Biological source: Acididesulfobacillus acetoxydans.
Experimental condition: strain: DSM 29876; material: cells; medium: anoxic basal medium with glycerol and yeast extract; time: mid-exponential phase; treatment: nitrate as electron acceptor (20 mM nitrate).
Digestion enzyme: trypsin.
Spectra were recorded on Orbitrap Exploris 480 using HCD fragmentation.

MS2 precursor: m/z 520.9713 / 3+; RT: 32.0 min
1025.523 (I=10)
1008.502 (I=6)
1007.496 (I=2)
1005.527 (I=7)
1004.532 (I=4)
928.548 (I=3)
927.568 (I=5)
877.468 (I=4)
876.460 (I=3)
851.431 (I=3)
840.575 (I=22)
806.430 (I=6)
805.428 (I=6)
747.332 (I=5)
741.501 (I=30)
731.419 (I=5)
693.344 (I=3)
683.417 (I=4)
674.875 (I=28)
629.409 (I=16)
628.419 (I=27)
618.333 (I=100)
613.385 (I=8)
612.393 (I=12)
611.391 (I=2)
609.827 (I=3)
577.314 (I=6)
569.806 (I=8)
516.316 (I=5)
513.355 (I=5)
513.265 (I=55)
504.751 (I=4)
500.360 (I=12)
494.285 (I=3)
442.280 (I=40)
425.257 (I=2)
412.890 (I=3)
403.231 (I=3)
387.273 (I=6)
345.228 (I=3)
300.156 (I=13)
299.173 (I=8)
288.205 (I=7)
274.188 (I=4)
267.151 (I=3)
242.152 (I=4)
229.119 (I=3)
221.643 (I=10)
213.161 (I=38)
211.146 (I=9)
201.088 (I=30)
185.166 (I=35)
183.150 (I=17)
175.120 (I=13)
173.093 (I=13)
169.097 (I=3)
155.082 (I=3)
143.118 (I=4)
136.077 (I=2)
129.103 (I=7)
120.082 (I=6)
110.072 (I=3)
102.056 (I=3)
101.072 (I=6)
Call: VLIPLPAFSEYRR (99%)
Formula: C74H117N19O18 | Calculated mass: 1559.8824 Da | Bond coverage: 7 of 12 | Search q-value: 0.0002 | Source protein: Aminotransferase (DEACI_2585, A0A8S0WPH2) | Residues whose order the peaks leave open: P6-E10, Y11-R12
Fragment matches: 618.333 (y10²⁺) | 513.265 (y8²⁺) | 213.161 (b2) | 185.166 (a2) | 674.875 (y11²⁺) | 183.150 (int(IP-CO)) | 175.120 (y1) | 1025.523 (y8) | 211.146 (int(IP)) | 569.806 (y9²⁺) | 1008.502 (y8-NH3) | 120.082 (Imm-F) | 731.419 (y12²⁺) | 504.751 (y8-NH3²⁺) | 102.056 (Imm-E) | 169.097 (int(PA)) | 494.285 (y3) | 136.077 (Imm-Y)
Likely also present: AEVLQILVR (2+), giving 201.088 (b2) | 274.188 (y2) | 300.156 (b3) | 387.273 (y3) | 500.360 (y4) | 628.419 (y5) | 741.501 (y6) | 840.575 (y7)